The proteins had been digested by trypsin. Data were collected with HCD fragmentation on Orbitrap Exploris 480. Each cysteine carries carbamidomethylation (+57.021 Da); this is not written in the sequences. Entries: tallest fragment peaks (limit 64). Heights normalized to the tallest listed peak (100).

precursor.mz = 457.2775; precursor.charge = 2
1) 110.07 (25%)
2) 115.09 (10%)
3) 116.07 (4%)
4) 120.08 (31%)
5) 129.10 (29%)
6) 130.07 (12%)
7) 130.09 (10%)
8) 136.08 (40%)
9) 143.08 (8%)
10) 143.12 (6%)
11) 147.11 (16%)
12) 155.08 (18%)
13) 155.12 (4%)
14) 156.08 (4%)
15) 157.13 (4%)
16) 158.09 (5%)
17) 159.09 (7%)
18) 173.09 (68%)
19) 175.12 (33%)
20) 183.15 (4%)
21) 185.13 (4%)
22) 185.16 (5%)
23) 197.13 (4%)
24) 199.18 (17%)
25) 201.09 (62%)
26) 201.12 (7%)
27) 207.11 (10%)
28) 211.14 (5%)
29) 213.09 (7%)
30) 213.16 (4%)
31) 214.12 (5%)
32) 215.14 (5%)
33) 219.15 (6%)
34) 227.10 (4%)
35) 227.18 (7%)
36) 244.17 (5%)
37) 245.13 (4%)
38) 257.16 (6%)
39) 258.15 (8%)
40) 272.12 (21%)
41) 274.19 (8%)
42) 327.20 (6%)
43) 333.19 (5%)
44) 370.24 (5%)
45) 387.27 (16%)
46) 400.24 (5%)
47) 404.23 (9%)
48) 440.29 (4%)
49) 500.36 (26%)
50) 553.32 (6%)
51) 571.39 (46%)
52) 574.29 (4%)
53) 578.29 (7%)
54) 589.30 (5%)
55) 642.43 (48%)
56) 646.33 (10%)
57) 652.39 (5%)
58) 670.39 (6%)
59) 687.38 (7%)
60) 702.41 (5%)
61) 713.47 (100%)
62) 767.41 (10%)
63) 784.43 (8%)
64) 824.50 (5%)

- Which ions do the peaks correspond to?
  175.12 = y1, 274.19 = y2, 387.27 = y3, 500.36 = y4, 571.39 = y5, 642.43 = y6, 713.47 = y7, 201.09 = b2, 272.12 = b3, 158.09 = y1-NH3, 257.16 = y2-NH3, 370.24 = y3-NH3, 824.50 = y8-H2O, 173.09 = a2, 115.09 = internal AA-CO, 143.08 = internal AA, 157.13 = internal AL-CO, 185.13 = internal AL, 185.16 = internal LV-CO, 199.18 = internal LL-CO, 213.16 = internal LV, 214.12 = internal AAA, 227.18 = internal LL, 327.20 = internal AAAL

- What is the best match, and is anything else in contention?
  AEAAALLVR [0.99]
Probable co-eluting peptide: VFTSWTGGGAAASR (3+), giving 333.19 = y3, 404.23 = y4, 589.30 = y7, 646.33 = y8